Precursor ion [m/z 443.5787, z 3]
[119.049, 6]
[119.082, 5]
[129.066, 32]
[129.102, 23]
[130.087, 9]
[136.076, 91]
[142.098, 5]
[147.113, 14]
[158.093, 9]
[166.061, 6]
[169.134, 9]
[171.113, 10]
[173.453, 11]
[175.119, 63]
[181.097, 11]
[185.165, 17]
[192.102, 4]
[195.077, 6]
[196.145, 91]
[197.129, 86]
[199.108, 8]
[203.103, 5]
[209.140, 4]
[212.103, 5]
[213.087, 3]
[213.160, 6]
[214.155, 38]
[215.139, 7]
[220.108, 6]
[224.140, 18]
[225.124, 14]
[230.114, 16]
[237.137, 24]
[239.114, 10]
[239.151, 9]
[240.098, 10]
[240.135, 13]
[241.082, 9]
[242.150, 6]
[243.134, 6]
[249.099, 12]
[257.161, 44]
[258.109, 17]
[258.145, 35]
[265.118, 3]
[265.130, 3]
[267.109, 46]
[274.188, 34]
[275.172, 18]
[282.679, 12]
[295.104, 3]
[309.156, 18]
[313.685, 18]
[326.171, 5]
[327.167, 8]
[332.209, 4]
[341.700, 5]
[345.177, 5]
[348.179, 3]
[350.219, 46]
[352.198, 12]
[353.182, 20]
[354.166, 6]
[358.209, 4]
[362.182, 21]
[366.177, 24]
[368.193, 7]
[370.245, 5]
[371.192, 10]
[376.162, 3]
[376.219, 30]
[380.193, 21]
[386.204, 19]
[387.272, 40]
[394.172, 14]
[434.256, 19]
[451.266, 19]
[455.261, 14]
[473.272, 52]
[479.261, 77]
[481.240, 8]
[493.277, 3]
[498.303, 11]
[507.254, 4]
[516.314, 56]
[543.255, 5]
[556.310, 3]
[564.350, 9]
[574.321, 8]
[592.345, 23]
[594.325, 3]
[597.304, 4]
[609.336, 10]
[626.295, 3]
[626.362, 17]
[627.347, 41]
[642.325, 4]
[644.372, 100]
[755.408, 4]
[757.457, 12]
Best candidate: IVHEIYTPTQK
Match confidence: near certain
Modified residues: none
Theoretical neutral mass: 1327.7136 Da
Matched intensity: 38%
Cleavages seen: 9 of 10
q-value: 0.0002
Source protein: Citrate lyase subunit beta (citE, D5RB16)
Location: 232-242
Stretches of unproven order: I1-V2
Peak labels: 136.076 -> Imm-Y, 479.261 -> b4, 473.272 -> y4, 350.219 -> b3, 257.161 -> y2-18, 258.145 -> y2-17, 376.219 -> y3, 366.177 -> VHE internal, 237.137 -> y4^2+, 129.102 -> y1-18, 592.345 -> b5, 362.182 -> HEI-18 internal, 380.193 -> HEI internal, 451.266 -> a4, 309.156 -> PTQ-18 internal, 275.172 -> y2, 185.165 -> a2, 455.261 -> y4-18, 147.113 -> y1, 240.135 -> b4^2+, 130.087 -> y1-17, 564.350 -> a5, 327.167 -> PTQ internal, 574.321 -> y5, 213.160 -> b2, 543.255 -> HEIY internal, 755.408 -> b6, 332.209 -> b3-18, 358.209 -> y3-18, 556.310 -> y5-18
Likely interfering peptide: QIQEIVR [z=2] - 175.119 -> y1, 242.150 -> b2, 274.188 -> y2, 387.272 -> y3, 516.314 -> y4, 644.372 -> y5, 757.457 -> y6

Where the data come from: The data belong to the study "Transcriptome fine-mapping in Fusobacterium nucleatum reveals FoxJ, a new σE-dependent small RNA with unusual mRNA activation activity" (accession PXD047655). The sample was sourced from Fusobacterium nucleatum subsp. nucleatum ATCC 23726. Experimental condition: strain: ATCC 23726; material: cells; genome: NZ_CP028109.1. Protein digestion was performed with trypsin. Spectra were acquired by HCD fragmentation; the instrument was Orbitrap Fusion.